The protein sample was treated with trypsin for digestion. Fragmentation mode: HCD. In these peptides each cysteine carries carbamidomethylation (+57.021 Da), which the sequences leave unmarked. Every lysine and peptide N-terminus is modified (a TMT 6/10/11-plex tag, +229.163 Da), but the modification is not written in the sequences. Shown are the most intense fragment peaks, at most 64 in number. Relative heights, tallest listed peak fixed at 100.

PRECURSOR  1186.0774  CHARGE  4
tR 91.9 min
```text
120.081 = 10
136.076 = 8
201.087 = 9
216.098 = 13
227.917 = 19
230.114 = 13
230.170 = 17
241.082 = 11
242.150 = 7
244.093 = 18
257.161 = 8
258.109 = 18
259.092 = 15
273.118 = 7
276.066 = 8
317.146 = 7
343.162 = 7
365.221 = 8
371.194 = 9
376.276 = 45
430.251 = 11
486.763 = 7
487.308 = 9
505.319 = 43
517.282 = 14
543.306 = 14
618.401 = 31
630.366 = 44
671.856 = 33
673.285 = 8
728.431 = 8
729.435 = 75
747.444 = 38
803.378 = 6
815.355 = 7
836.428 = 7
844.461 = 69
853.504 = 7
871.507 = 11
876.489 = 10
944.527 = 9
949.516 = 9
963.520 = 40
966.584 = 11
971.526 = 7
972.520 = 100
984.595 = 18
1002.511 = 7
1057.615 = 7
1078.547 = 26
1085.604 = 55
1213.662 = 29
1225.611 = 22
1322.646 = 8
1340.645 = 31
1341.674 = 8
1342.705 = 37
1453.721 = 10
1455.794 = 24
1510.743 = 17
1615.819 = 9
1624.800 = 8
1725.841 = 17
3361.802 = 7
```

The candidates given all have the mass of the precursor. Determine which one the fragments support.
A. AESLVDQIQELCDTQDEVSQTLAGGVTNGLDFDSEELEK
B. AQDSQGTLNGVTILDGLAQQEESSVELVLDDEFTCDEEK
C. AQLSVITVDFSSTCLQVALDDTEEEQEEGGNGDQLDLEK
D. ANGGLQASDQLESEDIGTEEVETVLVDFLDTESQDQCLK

Best fit: A
b and y ions with a match: 24 for A, 3 for B, 3 for C and 1 for D.

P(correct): 0.99
Peak labels: 120.081 imm(F); 216.098 internal SQ; 230.114 internal TQ; 230.170 intact tag; 241.082 internal EE-18; 242.150 internal QI; 244.093 internal DQ; 258.109 internal QE; 259.092 internal EE; 273.118 internal TNG; 276.066 internal CD; 317.146 internal SQT; 343.162 internal VDQ; 365.221 y4-18^2; 371.194 internal IQE; 376.276 y1; 430.251 b2; 487.308 y2-18; 505.319 y2; 517.282 b3; 618.401 y3; 630.366 b4; 729.435 b5; 747.444 y4; 844.461 b6; 876.489 y5; 944.527 a7; 963.520 y6; 972.520 b7; 1057.615 a8; 1078.547 y7; 1085.604 b8; 1213.662 b9; 1225.611 y8; 1340.645 y9; 1342.705 b10; 1453.721 y10; 1455.794 b11; 1510.743 y11; 1615.819 b12; 1624.800 y12; 1725.841 y13